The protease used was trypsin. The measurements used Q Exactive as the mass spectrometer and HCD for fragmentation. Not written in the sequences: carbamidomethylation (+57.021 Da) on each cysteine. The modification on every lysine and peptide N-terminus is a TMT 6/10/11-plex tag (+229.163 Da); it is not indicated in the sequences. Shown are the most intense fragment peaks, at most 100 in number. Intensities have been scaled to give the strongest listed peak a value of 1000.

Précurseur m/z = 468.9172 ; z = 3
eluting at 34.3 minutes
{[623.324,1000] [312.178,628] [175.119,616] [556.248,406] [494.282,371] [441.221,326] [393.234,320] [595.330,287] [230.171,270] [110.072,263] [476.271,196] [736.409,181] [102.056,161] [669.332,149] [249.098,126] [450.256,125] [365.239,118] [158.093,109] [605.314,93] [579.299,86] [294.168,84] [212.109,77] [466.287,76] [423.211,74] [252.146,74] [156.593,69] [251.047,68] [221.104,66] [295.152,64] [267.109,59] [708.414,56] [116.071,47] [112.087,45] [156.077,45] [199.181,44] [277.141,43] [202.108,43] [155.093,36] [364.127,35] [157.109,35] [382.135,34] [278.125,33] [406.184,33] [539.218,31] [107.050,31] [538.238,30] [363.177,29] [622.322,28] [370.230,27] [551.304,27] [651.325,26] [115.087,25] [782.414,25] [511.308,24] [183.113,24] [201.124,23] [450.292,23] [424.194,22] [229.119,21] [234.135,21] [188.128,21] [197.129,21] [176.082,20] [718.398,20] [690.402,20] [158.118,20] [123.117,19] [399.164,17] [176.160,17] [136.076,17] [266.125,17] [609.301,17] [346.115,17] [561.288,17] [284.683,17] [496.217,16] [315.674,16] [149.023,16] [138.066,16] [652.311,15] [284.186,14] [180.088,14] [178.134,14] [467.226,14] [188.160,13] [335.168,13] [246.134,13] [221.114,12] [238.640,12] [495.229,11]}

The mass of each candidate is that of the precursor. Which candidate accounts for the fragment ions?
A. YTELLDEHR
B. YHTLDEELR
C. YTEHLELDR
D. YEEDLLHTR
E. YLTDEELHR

A.

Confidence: 0.99
Ions assigned: immonium E = 102.056 | immonium H = 110.072 | immonium R-NH3 = 112.087 | immonium Y = 136.076 | y2^2 = 156.593 | y1-H2O = 157.109 | y1-NH3 = 158.093 | y1 = 175.119 | internal LD-CO = 201.124 | y3-H2O^2 = 212.109 | y3^2 = 221.114 | internal LD = 229.119 | cleaved tag = 230.171 | internal EH-H2O = 249.098 | internal EH = 267.109 | y2-H2O = 294.168 | y2-NH3 = 295.152 | y2 = 312.178 | y5^2 = 335.168 | internal DEH-H2O = 364.127 | a1 = 365.239 | internal DEH = 382.135 | b1 = 393.234 | y3-H2O = 423.211 | y3-NH3 = 424.194 | y3 = 441.221 | a2 = 466.287 | b2-H2O = 476.271 | b2 = 494.282 | y4-H2O = 538.238 | y4-NH3 = 539.218 | y4 = 556.248 | a3 = 595.330 | b3-H2O = 605.314 | b3 = 623.324 | y5-H2O = 651.325 | y5-NH3 = 652.311 | y5 = 669.332 | a4 = 708.414 | b4-H2O = 718.398 | b4 = 736.409 | y6 = 782.414